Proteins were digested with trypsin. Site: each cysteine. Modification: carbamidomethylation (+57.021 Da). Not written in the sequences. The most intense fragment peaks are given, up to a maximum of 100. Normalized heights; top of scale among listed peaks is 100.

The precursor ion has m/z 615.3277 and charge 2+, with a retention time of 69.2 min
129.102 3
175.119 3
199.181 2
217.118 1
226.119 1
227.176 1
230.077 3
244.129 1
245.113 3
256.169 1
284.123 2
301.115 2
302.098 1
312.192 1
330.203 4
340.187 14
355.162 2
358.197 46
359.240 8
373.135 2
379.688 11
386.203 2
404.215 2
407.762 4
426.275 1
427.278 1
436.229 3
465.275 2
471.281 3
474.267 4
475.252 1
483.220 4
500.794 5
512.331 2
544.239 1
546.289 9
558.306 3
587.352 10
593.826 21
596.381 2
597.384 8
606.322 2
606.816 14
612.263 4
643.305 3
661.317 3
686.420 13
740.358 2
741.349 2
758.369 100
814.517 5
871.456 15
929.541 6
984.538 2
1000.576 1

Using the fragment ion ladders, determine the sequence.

Precursor: m/z 615.3277; charge: 2+; neutral mass: 1228.641 Da.

With water plus a proton (19.018) as the starting point, the y ladder from the C-terminus reads:
y1 175.119: +156.101 = R
y3 359.240: +184.121 = a gap, perhaps A + L/I
y4 474.267: +115.027 = D
y5 587.352: +113.085 = L/I
y6 686.420: +99.068 = V
y7 814.517: +128.097 = K
y8 929.541: +115.024 = D
y9 1000.576: +71.035 = A
From the final y ion to the full peptide (MH+): 229.07 = a gap, perhaps D + N

b series, read from the N-terminus, beginning at a proton (1.007):
b2 230.077: +229.070 = a gap, perhaps D + N
b3 301.115: +71.038 = A
b5 544.239: +243.124 = a gap, perhaps D + K, or R + S
b6 643.305: +99.066 = V

Putting the steps together: <gap 229.070>ADKVLD<gap 184.121>R. This is not a full sequence. Any L could be I.

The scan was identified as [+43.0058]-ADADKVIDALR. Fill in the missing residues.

229.070: [+43.0058]-AD, 229.070 by calculation
184.121: AL, 184.121 by calculation
The peptide's calculated mass is 1228.641 Da.

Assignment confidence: very likely, 85%
Peak assignments: 606.816 is prec-NH3++, 686.420 is y6, 587.352 is y5, 359.240 is y3, 929.541 is y8, 500.794 is y9++, 814.517 is y7, 474.267 is y4, 407.762 is y7++, 558.306 is y10++, 175.119 is y1, 643.305 is b6, 230.077 is b2, 301.115 is b3, 606.322 is prec-H2O++, 465.275 is y8++, 1000.576 is y9, 302.098 is internal DAD, 544.239 is b5